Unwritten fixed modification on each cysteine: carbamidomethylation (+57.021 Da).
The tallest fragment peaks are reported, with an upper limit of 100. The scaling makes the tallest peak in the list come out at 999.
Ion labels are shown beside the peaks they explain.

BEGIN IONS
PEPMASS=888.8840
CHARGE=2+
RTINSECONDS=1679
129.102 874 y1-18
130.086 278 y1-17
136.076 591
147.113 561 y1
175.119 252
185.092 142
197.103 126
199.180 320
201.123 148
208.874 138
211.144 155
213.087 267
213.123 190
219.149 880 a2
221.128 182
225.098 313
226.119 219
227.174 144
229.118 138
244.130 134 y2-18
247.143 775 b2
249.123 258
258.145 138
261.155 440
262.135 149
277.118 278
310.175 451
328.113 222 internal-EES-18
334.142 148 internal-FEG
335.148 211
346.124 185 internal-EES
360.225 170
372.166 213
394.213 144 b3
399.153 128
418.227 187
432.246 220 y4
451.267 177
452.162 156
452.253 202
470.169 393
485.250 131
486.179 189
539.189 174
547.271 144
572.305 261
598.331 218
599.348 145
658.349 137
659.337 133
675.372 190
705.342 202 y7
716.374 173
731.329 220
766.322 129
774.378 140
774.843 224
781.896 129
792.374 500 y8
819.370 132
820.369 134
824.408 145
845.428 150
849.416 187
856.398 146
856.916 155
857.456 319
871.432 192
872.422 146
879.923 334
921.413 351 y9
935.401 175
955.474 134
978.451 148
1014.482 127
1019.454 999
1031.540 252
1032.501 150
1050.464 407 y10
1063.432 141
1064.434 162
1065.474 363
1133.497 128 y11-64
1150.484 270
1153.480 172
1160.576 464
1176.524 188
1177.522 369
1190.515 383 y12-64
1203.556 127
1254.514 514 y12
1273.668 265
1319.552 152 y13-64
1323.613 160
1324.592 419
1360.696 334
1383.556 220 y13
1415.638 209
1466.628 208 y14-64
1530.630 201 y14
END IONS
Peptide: FVFEGM[+15.9949]EESGSEGLDK (0.99)
Modifications: oxidation on M6
Precursor mass error: -1.4 ppm
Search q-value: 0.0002
Precursor neutral mass: 1775.753 Da
Residues the ladder does not order: F1-V2, G5-M6, G10-E12, G13-D15

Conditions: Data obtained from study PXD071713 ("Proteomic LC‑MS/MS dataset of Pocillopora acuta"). Sample species: Pocillopora acuta. The enzyme used for digestion was trypsin. Instrument = Q Exactive HF; fragmentation = HCD.